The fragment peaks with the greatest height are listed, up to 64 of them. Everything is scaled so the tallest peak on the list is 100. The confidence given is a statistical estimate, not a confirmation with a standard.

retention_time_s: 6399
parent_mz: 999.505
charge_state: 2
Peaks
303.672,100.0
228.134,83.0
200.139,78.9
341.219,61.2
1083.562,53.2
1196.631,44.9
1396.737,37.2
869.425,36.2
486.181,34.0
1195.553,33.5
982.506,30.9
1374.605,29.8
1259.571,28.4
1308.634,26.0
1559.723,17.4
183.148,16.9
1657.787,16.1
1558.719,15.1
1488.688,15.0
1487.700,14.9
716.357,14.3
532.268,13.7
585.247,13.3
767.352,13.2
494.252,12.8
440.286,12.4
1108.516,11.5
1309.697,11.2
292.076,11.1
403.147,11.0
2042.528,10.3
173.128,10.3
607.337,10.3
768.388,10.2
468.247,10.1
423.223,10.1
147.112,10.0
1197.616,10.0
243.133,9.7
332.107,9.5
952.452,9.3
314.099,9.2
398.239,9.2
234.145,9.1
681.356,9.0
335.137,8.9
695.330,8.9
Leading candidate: NILVAIDGSYESELAFEK
Match probability: 99%
Other candidates: -
PTMs: none
Calculated monoisotopic mass: 1996.9993 Da
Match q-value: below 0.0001
Source protein: Universal stress protein (IGS65_009305, A0AAX1K329)
Organism: Streptococcus mutans
Peak labels: 228.134 b_2 | 200.139 a_2 | 341.219 b_3 | 1374.605 y_12 | 1259.571 y_11 | 1559.723 y_14 iso1 | 1657.787 y_15 | 1558.719 y_14 | 1487.700 y_13 | 494.252 y_4 | 440.286 b_4 | 607.337 y_5 | 423.223 y_3 | 147.112 y_1 | 952.452 y_8
Probably co-isolated: DSEATVSLLTITSNVAYSK [z=2] - 234.145 y_2 | 332.107 b_3 | 403.147 b_4 | 468.247 y_4 | 681.356 y_6 | 768.388 y_7 | 1083.562 y_10

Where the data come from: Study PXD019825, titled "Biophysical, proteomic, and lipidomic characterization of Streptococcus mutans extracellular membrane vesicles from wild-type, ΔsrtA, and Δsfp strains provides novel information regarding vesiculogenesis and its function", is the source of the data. The specimen is from Streptococcus mutans serotype C. The sample: material: cytoplasmic membrane; medium: Terleckyj defined medium; genotype: wild type. Enzymatic digestion was performed using trypsin. The instrument in this experiment was Q Exactive HF.